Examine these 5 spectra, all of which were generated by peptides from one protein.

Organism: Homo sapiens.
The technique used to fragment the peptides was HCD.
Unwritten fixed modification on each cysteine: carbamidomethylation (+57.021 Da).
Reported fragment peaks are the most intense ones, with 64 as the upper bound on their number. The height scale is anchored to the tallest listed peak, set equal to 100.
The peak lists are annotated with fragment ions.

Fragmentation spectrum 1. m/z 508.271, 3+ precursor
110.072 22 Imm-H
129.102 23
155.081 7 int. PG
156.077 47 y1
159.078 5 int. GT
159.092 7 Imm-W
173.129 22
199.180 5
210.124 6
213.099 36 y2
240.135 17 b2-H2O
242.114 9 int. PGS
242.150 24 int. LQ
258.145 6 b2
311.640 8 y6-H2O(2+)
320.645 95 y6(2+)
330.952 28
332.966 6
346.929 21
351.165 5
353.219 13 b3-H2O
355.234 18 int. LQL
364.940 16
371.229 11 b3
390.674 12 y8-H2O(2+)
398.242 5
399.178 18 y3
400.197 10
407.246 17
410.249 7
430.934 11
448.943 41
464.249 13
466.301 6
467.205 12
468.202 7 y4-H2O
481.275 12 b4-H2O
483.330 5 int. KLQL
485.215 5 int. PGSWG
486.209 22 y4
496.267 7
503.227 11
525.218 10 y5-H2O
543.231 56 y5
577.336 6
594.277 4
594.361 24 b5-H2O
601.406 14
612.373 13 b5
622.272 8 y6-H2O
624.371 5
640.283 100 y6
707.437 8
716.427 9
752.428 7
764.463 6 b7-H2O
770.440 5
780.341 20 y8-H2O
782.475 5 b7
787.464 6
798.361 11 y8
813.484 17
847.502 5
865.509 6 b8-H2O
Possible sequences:
* EKLQLLGTPGSWGH, probability 0.99

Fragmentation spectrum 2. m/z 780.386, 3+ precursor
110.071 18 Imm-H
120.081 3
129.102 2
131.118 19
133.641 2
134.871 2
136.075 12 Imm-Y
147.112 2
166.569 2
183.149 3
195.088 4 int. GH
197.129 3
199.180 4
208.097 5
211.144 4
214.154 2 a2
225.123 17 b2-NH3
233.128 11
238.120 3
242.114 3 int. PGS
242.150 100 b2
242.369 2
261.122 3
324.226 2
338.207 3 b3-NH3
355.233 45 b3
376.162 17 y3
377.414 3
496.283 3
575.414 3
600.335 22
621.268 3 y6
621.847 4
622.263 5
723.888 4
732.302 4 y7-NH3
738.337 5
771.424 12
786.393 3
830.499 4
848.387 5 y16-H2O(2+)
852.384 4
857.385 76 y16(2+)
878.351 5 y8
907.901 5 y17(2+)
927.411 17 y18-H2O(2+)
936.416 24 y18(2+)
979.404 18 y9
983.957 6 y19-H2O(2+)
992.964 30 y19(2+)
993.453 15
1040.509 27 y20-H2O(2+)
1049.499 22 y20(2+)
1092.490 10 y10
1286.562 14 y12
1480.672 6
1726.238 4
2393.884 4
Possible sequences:
* LQLLGTPGSWGHITEQSGTHGY, probability 0.99

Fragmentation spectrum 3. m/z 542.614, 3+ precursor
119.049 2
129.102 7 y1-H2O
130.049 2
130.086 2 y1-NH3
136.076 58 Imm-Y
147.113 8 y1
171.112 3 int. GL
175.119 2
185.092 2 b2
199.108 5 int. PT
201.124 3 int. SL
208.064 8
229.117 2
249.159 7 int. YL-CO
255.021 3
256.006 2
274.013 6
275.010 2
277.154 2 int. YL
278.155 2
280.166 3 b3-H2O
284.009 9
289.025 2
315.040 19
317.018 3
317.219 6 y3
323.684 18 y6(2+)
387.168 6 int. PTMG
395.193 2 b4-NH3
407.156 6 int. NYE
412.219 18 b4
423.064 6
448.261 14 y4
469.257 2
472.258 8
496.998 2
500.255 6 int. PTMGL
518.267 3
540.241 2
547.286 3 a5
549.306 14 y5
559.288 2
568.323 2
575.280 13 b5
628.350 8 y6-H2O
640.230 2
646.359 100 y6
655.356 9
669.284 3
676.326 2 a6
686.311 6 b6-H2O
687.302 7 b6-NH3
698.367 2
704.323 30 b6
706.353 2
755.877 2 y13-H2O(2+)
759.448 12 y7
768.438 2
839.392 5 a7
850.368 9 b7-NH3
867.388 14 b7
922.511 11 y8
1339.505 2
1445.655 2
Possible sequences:
* PSLNYEYLPTMGLK, probability 0.99

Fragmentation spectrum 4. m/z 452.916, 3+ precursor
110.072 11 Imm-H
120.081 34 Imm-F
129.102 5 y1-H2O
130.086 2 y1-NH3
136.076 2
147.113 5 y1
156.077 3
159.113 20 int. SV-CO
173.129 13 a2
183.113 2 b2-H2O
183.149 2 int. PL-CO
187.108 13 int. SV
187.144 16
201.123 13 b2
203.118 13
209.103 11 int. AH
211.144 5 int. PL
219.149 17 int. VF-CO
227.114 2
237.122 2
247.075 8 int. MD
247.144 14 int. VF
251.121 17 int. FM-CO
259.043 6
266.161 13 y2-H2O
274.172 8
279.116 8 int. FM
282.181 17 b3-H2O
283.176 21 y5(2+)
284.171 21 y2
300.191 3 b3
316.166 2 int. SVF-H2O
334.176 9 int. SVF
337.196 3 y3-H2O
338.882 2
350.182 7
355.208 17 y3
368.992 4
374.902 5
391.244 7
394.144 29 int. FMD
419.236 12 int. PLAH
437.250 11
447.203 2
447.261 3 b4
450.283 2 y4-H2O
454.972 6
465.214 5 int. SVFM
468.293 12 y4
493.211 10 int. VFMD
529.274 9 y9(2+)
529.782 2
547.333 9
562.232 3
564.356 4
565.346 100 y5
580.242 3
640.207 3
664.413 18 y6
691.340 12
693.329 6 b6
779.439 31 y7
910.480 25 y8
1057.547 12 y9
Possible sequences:
* LSVFMDVPLAHK, probability 0.99

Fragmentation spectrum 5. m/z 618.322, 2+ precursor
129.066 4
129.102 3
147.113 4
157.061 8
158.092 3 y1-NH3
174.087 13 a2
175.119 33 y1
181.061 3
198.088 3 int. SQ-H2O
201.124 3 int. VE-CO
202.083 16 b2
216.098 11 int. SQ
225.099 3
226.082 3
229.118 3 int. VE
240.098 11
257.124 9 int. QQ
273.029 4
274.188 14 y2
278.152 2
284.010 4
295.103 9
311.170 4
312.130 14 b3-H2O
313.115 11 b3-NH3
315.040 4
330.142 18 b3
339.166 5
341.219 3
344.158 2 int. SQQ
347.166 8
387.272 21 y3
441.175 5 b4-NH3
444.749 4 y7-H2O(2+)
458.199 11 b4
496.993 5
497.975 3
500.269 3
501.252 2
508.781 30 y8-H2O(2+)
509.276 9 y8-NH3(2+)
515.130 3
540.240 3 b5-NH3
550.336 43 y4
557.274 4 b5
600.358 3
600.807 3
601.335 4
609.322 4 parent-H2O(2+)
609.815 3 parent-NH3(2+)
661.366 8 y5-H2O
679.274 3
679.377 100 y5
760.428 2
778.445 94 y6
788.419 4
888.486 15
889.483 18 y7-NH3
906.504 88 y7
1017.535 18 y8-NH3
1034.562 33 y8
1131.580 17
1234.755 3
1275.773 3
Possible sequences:
* NSQQVEYLVR, probability 0.99

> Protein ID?
Putative aspartate aminotransferase, cytoplasmic 2 (GOT1L1, Q8NHS2).

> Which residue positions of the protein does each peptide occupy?
LSVFMDVPLAHK (4-15), PSLNYEYLPTMGLK (64-77), EKLQLLGTPGSWGH (330-343), LQLLGTPGSWGHITEQSGTHGY (332-353), NSQQVEYLVR (357-366).

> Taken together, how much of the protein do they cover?
The covered part amounts to 60 of 421 residues (14%).